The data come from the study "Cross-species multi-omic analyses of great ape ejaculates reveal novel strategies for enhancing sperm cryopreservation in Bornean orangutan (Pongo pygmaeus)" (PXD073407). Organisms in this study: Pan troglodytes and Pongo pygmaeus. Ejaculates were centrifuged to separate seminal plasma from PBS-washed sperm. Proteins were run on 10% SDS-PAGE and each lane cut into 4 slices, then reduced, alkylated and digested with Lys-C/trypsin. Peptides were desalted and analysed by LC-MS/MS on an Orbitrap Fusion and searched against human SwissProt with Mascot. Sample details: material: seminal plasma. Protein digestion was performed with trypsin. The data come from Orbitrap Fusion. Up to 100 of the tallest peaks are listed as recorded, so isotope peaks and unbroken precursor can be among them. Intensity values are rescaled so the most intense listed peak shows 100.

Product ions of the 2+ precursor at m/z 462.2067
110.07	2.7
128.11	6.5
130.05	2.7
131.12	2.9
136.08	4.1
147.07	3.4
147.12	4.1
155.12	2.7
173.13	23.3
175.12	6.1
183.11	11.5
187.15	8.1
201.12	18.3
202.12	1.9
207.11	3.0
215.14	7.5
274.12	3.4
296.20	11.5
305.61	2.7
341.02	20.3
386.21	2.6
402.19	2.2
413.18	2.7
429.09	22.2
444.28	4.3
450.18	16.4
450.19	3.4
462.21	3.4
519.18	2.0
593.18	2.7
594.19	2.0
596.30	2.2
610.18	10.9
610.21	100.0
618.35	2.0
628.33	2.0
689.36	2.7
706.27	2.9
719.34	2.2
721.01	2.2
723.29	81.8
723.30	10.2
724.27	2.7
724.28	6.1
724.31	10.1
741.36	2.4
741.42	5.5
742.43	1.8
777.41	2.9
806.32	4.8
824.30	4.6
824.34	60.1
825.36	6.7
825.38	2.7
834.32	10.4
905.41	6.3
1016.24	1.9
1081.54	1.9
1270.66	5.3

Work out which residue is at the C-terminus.
Residue: arginine (R).

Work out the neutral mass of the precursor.
With 1.00728 as the proton mass, (m/z − 1.00728) × 2 = 922.399 Da.

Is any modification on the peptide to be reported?
Yes: carbamidomethylation on C4 and carbamidomethylation on C5.

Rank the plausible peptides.
VTLC(+57.02)C(+57.02)DR (0.99)

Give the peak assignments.
y4 = 610.21, y5 = 723.29, y6 = 824.34, a2 = 173.13, b2 = 201.12, y3 = 450.18, b2-H2O = 183.11, b3-H2O = 296.20, internal TL-CO = 187.15, internal TL = 215.14, y1 = 175.12, y6-H2O = 806.32, internal LC(+57.02) = 274.12, y5-NH3 = 706.27, y4-NH3 = 593.18, y4++ = 305.61, y4-NH3 M+1 = 594.19, b2 M+1 = 202.12

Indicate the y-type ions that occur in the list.
y1, y3, y4, y5 and y6.

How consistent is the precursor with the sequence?
Taking 462.2073 as the calculated m/z, the error equals -1.3 ppm.

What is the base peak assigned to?
The peak at m/z 610.21 comes from y4, that is, the last 4 residues (CCDR), charge 1+.

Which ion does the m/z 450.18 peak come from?
Peak at m/z 450.18, assigned y3: the last 3 residues (CDR), charge 1+.